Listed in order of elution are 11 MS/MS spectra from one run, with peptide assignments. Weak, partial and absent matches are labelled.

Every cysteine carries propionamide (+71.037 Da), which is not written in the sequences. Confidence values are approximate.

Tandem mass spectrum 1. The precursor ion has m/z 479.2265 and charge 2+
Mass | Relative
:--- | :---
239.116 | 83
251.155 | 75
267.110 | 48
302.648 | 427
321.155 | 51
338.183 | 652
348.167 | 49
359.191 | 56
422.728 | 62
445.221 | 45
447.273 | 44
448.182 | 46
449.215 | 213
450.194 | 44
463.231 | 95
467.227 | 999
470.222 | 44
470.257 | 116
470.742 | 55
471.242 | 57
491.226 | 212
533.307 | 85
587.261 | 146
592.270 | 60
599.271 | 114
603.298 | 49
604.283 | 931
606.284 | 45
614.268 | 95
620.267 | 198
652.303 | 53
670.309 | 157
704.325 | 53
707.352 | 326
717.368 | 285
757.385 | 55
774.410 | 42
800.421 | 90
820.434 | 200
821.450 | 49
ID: EE[Dehydrated]IHEYR, tentative, 45%; E[Dehydrated]EIHEYR, tentative, 45%
Localization is not certain.
Ions assigned for the leading candidate:
467.23 y3
604.28 y4
338.18 y2
302.65 y4²⁺
717.37 y5
449.22 y3-H2O
491.23 b4
620.27 b5
587.26 y4-NH3
463.23 a4
239.12 internal HE-CO
592.27 a5
359.19 y5²⁺
321.16 y2-NH3
267.11 internal HE
470.22 prec-H2O²⁺
450.19 y3-NH3

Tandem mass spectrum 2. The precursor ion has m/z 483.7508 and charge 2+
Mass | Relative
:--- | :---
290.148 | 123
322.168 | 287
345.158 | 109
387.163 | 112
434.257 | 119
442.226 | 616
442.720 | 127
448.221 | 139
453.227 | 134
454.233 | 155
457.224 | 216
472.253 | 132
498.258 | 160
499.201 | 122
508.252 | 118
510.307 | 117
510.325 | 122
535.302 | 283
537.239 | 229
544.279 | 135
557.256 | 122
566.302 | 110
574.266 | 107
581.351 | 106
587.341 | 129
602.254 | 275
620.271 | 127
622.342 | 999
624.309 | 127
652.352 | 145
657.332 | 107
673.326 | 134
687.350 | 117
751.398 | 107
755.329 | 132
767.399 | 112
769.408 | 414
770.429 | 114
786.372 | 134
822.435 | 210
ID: GS[Dehydrated]AFSTSISK, leaning, 70%
Ions assigned:
622.34 y6
769.41 y7
535.30 y5
602.25 b7-H2O
822.44 y8-H2O
620.27 b7
434.26 y4
345.16 b4
751.40 y7-H2O

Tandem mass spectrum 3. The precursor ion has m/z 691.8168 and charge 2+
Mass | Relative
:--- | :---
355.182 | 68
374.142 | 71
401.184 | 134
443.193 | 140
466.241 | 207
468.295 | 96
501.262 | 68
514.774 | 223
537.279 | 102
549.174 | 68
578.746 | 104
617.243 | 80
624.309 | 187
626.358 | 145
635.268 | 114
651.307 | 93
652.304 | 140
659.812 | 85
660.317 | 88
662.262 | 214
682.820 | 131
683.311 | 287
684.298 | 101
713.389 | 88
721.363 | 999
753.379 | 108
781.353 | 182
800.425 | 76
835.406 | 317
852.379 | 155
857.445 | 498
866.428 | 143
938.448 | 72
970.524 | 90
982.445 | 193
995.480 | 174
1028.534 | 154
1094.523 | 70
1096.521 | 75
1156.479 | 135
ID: [Formyl]-ITCMNPSAYQR, tentative, 55%; IT[Formyl]CMNPSAYQR, doubtful, 15%
Localization is not certain.
Ions assigned for the leading candidate:
721.36 y6
835.41 y7
662.26 b5
466.24 y3
624.31 y5
537.28 y4

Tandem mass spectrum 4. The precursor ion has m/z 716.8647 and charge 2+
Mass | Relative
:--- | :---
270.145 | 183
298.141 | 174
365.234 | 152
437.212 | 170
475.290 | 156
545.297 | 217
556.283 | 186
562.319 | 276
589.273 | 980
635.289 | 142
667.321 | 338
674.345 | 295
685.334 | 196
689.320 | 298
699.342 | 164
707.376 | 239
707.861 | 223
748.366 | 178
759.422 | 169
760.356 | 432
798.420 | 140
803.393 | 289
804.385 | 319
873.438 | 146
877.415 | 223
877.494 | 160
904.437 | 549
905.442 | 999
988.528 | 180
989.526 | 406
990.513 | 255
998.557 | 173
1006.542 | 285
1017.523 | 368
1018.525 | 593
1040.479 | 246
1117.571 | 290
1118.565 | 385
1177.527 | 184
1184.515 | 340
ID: no peptide assigned

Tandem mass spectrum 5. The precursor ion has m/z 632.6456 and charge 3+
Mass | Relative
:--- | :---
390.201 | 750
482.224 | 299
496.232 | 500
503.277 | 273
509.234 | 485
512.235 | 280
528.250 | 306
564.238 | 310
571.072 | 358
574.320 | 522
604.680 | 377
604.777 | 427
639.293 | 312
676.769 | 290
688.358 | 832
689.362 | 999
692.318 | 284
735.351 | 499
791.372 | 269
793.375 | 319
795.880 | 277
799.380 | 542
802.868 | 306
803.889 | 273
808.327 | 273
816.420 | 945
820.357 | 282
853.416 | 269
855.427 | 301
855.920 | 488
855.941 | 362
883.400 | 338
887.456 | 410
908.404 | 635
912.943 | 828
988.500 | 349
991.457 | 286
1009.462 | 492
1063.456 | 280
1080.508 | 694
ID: ADLQN[Deamidated]HLDTAQNALQDK, leaning, 80%; ADLQ[Deamidated]NHLDTAQNALQDK, doubtful, 15%
Localization is not certain.
Ions assigned for the leading candidate:
816.42 y7
688.36 y6
912.94 y16²⁺
390.20 y3
1080.51 b10
908.40 b8
799.38 y7-NH3
574.32 y5
496.23 b9-H2O²⁺
1009.46 b9
604.78 b11²⁺
887.46 y8
988.50 y9
793.38 b7
855.43 y15²⁺
991.46 b9-H2O
1063.46 b10-NH3
503.28 y4

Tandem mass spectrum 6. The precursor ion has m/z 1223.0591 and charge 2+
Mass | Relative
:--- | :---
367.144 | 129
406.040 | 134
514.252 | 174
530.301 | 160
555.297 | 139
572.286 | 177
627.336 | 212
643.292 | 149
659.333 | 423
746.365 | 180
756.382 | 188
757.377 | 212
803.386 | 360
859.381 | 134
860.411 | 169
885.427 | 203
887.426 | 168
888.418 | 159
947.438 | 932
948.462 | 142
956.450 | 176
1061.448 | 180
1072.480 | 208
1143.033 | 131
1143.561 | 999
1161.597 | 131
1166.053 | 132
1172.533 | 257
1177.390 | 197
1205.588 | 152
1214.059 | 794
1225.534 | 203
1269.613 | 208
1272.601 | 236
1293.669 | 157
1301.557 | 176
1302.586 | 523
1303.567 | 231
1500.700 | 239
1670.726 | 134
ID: IIVDDAEEADTEPVSGGSPSQAEK at M+1, tentative, 50%
Ions assigned:
1143.56 y12
947.44 y10
1214.06 prec-NH3²⁺
659.33 y6
803.39 y8
1172.53 b11
1272.60 y13
627.34 b6
885.43 b8
756.38 b7
746.37 y7
572.29 y12²⁺
956.45 b9
1301.56 b12
860.41 y9
1670.73 y17-H2O

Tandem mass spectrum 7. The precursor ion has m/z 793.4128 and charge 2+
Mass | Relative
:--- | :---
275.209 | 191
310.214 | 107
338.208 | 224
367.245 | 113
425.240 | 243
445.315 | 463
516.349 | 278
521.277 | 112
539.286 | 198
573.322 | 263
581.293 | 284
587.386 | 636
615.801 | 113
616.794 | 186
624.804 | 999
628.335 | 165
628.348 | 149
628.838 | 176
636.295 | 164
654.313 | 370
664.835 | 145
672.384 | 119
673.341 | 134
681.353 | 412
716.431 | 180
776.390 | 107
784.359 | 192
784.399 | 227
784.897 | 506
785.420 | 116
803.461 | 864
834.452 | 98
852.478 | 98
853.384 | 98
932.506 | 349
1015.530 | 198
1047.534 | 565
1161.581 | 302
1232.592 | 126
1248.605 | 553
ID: [Glu->pyro-Glu]-ELLSNDESEAAGLKK, leaning, 75%
Ions assigned:
624.80 y12²⁺
803.46 y8
587.39 y6
1047.53 y10
1248.61 y12
784.90 prec-NH3²⁺
445.32 y4
681.35 y13²⁺
654.31 b6
932.51 y9
1161.58 y11
581.29 y11²⁺
516.35 y5
425.24 b4
784.40 prec-H2O²⁺
338.21 b3
539.29 b5
275.21 y2
716.43 y7
636.30 b6-H2O
615.80 y12-H2O²⁺
521.28 b5-H2O
310.21 a3

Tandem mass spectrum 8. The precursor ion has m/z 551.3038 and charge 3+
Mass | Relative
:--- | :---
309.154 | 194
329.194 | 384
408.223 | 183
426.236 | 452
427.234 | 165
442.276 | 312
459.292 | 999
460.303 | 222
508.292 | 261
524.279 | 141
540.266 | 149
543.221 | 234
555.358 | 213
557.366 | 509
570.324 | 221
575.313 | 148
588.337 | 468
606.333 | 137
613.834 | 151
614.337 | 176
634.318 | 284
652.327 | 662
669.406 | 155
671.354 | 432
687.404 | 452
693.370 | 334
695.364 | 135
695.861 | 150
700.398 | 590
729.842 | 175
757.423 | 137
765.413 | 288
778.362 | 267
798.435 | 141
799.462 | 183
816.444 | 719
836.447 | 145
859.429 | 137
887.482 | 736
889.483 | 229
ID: GLS[Dehydrated]SVPEIAEVEPSKK, doubtful, 20%; GLSS[Dehydrated]VPEIAEVEPSKK, doubtful, 20%
Localization is not certain.
Ions assigned for the leading candidate:
459.29 y4
887.48 y8
816.44 y7
652.33 b7
588.34 y5
426.24 b5
687.40 y6
765.41 b8
634.32 b7-H2O
570.32 y5-H2O
309.15 b4-H2O
408.22 b5-H2O
614.34 y11²⁺ M+1
613.83 y11²⁺
540.27 internal PEIAE
836.45 b9
798.44 y7-H2O

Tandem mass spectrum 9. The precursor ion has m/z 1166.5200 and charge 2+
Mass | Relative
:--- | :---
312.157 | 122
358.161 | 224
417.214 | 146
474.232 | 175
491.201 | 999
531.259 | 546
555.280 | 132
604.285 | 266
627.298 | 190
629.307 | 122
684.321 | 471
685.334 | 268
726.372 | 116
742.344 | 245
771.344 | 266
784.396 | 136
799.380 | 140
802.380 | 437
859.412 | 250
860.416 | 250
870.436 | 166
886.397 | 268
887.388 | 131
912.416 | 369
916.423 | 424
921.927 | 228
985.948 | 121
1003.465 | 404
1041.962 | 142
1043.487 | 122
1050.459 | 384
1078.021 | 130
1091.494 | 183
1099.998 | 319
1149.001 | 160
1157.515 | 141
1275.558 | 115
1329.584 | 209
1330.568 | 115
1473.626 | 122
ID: DTPAAVTAEGSGKYSGESPM[Oxidation]DDK at M+3, tentative, 50%
Ions assigned:
802.38 b17-H2O²⁺
1329.58 y12
555.28 b6
1473.63 y14

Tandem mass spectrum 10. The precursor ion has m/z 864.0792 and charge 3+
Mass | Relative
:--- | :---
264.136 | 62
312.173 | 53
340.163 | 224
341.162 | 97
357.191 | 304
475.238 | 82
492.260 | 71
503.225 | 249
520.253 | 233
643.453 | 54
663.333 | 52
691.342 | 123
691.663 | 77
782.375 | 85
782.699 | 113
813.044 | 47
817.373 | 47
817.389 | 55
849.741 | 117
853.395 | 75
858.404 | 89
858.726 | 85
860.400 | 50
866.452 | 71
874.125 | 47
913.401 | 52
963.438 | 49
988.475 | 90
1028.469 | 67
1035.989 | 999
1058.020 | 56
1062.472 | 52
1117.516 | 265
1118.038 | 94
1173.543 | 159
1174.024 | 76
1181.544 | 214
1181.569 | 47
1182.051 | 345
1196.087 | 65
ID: AR[Deamidated]QYPWGVVQVENENHCDFVK, fairly confident, 90%
Ions assigned:
1035.99 y17²⁺
1182.05 y19²⁺ M+1
357.19 b3
1117.52 y18²⁺
503.23 b4-NH3
520.25 b4
340.16 b3-NH3
1181.54 y19²⁺
341.16 internal PWG
858.40 prec-NH3³⁺
492.26 a4
1062.47 y8
860.40 b7

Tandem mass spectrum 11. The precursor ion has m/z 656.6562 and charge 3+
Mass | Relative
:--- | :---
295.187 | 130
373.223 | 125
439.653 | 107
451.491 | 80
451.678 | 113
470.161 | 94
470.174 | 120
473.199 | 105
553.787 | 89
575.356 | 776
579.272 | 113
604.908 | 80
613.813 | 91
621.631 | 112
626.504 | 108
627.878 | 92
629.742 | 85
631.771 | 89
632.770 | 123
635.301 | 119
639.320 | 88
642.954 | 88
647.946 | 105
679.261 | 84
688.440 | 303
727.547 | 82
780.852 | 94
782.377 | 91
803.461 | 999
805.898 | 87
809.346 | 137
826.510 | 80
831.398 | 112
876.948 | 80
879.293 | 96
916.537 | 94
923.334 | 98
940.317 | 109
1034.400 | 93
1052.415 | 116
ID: ELGLTEQDIIDLPALFK and an iron(III) ion in place of three protons (+52.911 Da), position not fixed by the fragments, tentative, 40%
Ions assigned:
803.46 y7
575.36 y5
688.44 y6
1052.42 b9
916.54 y8
1034.40 b9-H2O

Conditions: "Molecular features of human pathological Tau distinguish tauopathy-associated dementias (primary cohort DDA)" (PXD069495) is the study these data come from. Sample from Homo sapiens. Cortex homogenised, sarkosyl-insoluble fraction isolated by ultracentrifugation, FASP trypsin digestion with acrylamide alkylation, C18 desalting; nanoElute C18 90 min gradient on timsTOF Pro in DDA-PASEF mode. Sample conditions: material: cerebral cortex; clinical group: chronic traumatic encephalopathy; extract: sarkosyl-insoluble fraction. The digest was prepared with trypsin. Acquisition was done on timsTOF Pro.